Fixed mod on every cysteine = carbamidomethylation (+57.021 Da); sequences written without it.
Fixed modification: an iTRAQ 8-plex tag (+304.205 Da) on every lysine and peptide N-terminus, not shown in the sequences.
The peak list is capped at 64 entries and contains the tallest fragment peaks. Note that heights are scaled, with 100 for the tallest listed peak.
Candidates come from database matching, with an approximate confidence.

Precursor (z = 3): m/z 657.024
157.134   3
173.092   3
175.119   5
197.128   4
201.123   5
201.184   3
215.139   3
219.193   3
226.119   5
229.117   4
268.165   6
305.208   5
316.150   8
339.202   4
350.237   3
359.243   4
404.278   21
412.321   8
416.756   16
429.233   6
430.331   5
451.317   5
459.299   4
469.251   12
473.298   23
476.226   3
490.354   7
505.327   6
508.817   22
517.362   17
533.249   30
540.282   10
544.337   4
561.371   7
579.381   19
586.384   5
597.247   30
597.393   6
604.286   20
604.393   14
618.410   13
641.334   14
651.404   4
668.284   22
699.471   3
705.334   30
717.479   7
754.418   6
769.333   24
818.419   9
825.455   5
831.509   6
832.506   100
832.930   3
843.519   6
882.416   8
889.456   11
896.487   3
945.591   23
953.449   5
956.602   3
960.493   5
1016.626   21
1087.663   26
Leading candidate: VLSLDIAALTAGAM[Oxidation]M[Oxidation]R (prob. 0.99)
PTMs: oxidation on M14 and oxidation on M15
Calculated mass: 1968.0691 Da
Protein: Uncharacterized protein (PHATRDRAFT_26173, B7FUC8)
Organism: Phaeodactylum tricornutum
Order taken from the database: G12-M15
Fragment annotation:
y1: 175.119
y5: 597.247
y6: 668.284
y7: 769.333
y8: 882.416
y9: 953.449
b1: 404.278
b2: 517.362
b3: 604.393
b4: 717.479
b5: 832.506
b6: 945.591
b7: 1016.626
b8: 1087.663
y4-CH4SO: 476.226
y5-CH4SO: 533.249
y6-CH4SO: 604.286
y7-CH4SO: 705.334
y8-CH4SO: 818.419
y9-CH4SO: 889.456
y10-CH4SO: 960.493
b3-H2O: 586.384
b4-H2O: 699.471
internal-TA: 173.092
internal-LT-H2O: 197.128
internal-LS: 201.123
internal-LT: 215.139
internal-LD: 229.117
internal-SLD: 316.150
internal-LSLD: 429.233

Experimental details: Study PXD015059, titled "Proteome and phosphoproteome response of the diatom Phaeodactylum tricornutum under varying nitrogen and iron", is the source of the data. Sample from Phaeodactylum tricornutum. Sample details: material: cells. Proteins were proteolysed with trypsin. Spectrometer: LTQ Orbitrap Velos.